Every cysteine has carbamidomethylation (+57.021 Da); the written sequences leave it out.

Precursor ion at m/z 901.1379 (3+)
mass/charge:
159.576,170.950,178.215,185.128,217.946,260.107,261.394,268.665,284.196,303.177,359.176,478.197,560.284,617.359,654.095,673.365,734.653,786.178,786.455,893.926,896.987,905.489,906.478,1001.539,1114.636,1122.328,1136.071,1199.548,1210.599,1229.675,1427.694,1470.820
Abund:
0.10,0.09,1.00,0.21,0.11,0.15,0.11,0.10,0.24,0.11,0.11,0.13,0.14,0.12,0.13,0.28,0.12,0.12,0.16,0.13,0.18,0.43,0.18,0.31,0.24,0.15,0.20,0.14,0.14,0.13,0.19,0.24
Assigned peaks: y2 +QR at 303.177; y4 +QE at 560.284; y5 +L at 673.365; y6 +I at 786.455; y8 +NT at 1001.539; y9 +L at 1114.636; y11 +NK[GG] at 1470.820; y14^2+ +PEI at 905.489; b2 +LA at 185.128; b3 +V at 284.196; y14-17^2+ at 896.987; internal MQ at 260.107; internal VMQ at 359.176; internal QAYD at 478.197
Interpretation: LAVMQAYDPEINK[GG]LNTILQEQR
Posterior probability: 90%
Modifications: a diglycine remnant of ubiquitin on K13; Chemical formula: C117H193N33O38S; Bonds covered: 10 of 21; Species: Homo sapiens

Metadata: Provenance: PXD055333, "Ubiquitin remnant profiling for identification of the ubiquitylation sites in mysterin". The sample was obtained from Homo sapiens. The study maps ubiquitylation sites in the ubiquitin ligase mysterin by ubiquitin remnant (K-ε-GG) profiling. HEK293T cells transiently expressed FLAG-tagged wild-type mysterin or its RING finger, RZ finger, ATPase, or combined mutants, or an empty mock control, each in duplicate. Recorded for this sample: strain: HEK293T; material: cells; genotype: mysterin RZ finger mutant (H4509A) overexpression; extract: K-ε-GG ubiquitin remnant peptide enrichment. Protein cleavage by trypsin. Acquisition details: instrument Orbitrap Fusion Lumos, fragmentation HCD.